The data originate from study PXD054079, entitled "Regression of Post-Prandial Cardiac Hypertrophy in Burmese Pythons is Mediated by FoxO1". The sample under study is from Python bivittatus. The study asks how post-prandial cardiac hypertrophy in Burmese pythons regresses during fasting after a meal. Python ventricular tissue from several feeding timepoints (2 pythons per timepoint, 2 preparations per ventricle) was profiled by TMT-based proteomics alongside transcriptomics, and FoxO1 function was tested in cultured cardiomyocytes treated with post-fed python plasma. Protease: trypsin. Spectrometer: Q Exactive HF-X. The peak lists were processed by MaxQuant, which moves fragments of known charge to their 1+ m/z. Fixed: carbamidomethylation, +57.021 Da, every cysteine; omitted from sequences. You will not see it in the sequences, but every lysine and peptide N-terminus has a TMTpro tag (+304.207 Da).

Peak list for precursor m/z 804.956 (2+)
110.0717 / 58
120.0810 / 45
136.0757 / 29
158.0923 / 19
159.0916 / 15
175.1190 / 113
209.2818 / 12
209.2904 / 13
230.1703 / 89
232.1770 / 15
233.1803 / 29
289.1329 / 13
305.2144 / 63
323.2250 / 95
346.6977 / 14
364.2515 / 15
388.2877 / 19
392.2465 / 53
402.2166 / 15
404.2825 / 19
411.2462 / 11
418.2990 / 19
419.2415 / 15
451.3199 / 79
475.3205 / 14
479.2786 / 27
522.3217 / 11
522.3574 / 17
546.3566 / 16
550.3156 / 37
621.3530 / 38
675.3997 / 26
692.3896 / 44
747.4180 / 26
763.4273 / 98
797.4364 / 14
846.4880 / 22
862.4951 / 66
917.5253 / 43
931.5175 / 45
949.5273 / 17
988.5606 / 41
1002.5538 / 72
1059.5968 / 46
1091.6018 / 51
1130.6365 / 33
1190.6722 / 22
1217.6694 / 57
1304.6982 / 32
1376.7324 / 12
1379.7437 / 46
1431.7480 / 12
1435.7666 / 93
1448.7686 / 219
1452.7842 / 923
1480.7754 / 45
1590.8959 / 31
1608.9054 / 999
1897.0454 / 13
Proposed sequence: SSAAAAVSAAVLMR
Confidence: 0.99
Explained intensity: 50%
Source protein: PDZ and LIM domain protein 5-like (LOC103062788, A0A9F2WB60)
Precursor neutral mass: 1607.897 Da
Order not fixed by the main ion series: L12-M13
Peaks accounted for:
110.0717 / 58 = unknown
120.0810 / 45 = unknown
136.0757 / 29 = unknown
158.0923 / 19 = y1-NH3
159.0916 / 15 = unknown
175.1190 / 113 = y1
209.2818 / 12 = unknown
209.2904 / 13 = unknown
230.1703 / 89 = unknown
232.1770 / 15 = unknown
233.1803 / 29 = unknown
289.1329 / 13 = y2-NH3
305.2144 / 63 = cleaved tag
323.2250 / 95 = unknown
346.6977 / 14 = unknown
364.2515 / 15 = a1
388.2877 / 19 = unknown
392.2465 / 53 = b1
402.2166 / 15 = y3-NH3
404.2825 / 19 = unknown
411.2462 / 11 = unknown
418.2990 / 19 = unknown
419.2415 / 15 = y3
451.3199 / 79 = unknown
475.3205 / 14 = unknown
479.2786 / 27 = b2
522.3217 / 11 = a3
522.3574 / 17 = unknown
546.3566 / 16 = unknown
550.3156 / 37 = b3
621.3530 / 38 = b4
675.3997 / 26 = unknown
692.3896 / 44 = b5
747.4180 / 26 = y7
763.4273 / 98 = b6
797.4364 / 14 = unknown
846.4880 / 22 = y8
862.4951 / 66 = b7
917.5253 / 43 = y9
931.5175 / 45 = b8-H2O
949.5273 / 17 = b8
988.5606 / 41 = y10
1002.5538 / 72 = b9-H2O
1059.5968 / 46 = y11
1091.6018 / 51 = b10
1130.6365 / 33 = y12
1190.6722 / 22 = b11
1217.6694 / 57 = y13
1304.6982 / 32 = unknown
1376.7324 / 12 = unknown
1379.7437 / 46 = unknown
1431.7480 / 12 = unknown
1435.7666 / 93 = unknown
1448.7686 / 219 = unknown
1452.7842 / 923 = unknown
1480.7754 / 45 = unknown
1590.8959 / 31 = unknown
1608.9054 / 999 = precursor
1897.0454 / 13 = unknown